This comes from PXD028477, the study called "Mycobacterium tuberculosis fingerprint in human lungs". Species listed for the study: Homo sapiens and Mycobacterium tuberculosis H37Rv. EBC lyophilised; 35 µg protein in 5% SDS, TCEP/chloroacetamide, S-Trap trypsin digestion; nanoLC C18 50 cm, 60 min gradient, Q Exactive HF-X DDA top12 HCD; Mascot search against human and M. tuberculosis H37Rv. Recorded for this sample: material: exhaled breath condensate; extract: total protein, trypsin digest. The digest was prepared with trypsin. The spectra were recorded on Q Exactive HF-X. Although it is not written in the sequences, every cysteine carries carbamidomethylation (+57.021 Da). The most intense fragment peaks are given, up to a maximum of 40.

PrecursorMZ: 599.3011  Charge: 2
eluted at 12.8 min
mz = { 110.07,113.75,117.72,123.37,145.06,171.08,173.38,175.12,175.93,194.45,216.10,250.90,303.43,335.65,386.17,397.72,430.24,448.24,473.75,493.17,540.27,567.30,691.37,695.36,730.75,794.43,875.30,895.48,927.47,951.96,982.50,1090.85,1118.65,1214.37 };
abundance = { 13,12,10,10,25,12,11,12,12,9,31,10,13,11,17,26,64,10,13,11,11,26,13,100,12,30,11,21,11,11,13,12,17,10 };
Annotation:
175.12  y1 +R
430.24  y4 +PSA
567.30  y5 +H
695.36  y7 +GA
794.43  y8 +V
397.72  y8^2
895.48  y9 +T
448.24  y9^2
982.50  y10 +S
145.06  b2 +SG
216.10  b3 +A
386.17  b5-H2O
110.07  Imm-H
ID: SGASTVGAHPSAR (99%)
Mods: none
Formula: C48H80N18O18
Intensity explained: 62%
Cleavages seen: 8 of 12
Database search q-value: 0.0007
From protein: Uncharacterized protein Rv3778c (Rv3778c, P9WQ67)
Species: Mycobacterium tuberculosis
Precursor neutral mass: 1196.588 Da